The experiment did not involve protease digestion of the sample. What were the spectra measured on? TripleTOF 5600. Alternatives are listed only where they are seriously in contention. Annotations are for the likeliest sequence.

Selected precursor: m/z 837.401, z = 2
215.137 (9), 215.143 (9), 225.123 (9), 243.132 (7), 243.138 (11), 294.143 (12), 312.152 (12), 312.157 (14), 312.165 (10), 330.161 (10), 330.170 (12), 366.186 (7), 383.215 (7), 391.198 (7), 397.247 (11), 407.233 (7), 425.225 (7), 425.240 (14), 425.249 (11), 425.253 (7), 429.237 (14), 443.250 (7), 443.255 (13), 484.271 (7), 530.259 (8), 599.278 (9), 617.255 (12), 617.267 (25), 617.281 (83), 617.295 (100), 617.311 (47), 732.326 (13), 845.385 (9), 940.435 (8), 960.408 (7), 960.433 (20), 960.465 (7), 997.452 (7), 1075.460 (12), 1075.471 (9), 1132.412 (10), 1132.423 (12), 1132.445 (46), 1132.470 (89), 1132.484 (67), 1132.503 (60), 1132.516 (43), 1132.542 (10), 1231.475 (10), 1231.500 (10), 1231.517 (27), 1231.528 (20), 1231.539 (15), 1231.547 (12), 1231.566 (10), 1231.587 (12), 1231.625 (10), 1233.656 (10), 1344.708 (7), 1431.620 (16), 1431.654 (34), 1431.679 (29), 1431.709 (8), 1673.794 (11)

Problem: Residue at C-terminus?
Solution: S, serine.

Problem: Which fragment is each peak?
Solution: 391.20 [y3 +RES], 617.30 [y5 +PE], 732.33 [y6 +D], 845.39 [y7 +L], 960.43 [y8 +D], 1075.46 [y9 +D], 1132.47 [y10 +G], 1231.55 [y11 +V], 1431.65 [y13 +SL], 243.13 [b2 +EI], 330.17 [b3 +S], 443.25 [b4 +L], 599.28 [y5-H2O], 225.12 [b2-H2O], 312.16 [b3-H2O], 425.24 [b4-H2O], 215.14 [a2], 1673.79 [precursor]

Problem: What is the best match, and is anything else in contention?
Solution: EISLVGDDLDPERES
Assignment confidence: confident, 99%
Lower-ranked matches: none in contention